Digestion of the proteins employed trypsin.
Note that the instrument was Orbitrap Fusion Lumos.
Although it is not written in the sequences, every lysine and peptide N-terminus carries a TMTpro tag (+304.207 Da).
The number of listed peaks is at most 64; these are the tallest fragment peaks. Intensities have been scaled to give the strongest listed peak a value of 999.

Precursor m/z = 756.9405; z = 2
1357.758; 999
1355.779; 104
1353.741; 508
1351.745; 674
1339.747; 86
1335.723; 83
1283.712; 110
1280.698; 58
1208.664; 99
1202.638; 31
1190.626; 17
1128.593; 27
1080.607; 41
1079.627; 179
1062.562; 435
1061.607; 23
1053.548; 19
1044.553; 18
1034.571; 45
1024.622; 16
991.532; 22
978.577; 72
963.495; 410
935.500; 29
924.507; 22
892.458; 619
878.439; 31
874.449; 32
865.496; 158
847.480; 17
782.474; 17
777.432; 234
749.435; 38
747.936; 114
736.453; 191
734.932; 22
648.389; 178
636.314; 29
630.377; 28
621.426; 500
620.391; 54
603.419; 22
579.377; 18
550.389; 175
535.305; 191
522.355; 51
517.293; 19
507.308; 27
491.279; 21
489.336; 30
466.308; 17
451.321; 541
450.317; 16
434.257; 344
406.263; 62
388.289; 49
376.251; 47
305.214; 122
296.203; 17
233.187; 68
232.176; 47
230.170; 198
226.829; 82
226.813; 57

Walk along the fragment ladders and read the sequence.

At charge 2+, a precursor m/z of 756.9405 gives a neutral mass of 1511.866 Da.

y-ion ladder, read starting at the C-terminus, from H2O plus a proton (19.018):
y1 451.321: +432.303 = K(+304.21)
y2 550.389: +99.068 = V
y3 621.426: +71.037 = A
y4 736.453: +115.027 = D
y5 865.496: +129.043 = E
y6 978.577: +113.081 = L/I
y7 1079.627: +101.050 = T
Beyond the last y ion, up to the whole peptide (MH+): 433.25 = E with the terminal +304.21

From the N-terminus, the b series, with one proton (1.007) as its origin:
b1 434.257: +433.250 = E with the terminal +304.21
b2 535.305: +101.048 = T
b3 648.389: +113.084 = L/I
b4 777.432: +129.043 = E
b5 892.458: +115.026 = D
b6 963.495: +71.037 = A
b7 1062.562: +99.067 = V
Remaining mass between the last b ion and MH+ - H2O: 432.30 = K(+304.21)

Calculated mass 1511.869 Da; matched peptide ETLEDAVK. The ladders do not distinguish L from I.

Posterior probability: 99%
Peak identities: 305.214 intact tag, 406.263 a1, 434.257 b1, 451.321 y1, 507.308 a2, 517.293 b2-H2O, 535.305 b2, 550.389 y2, 603.419 y3-H2O, 620.391 a3, 621.426 y3, 630.377 b3-H2O, 648.389 b3, 736.453 y4, 747.936 p-H2O^2, 749.435 a4, 777.432 b4, 847.480 y5-H2O, 865.496 y5, 874.449 b5-H2O, 892.458 b5, 935.500 a6, 963.495 b6, 978.577 y6, 1034.571 a7, 1044.553 b7-H2O, 1061.607 y7-H2O, 1062.562 b7, 1079.627 y7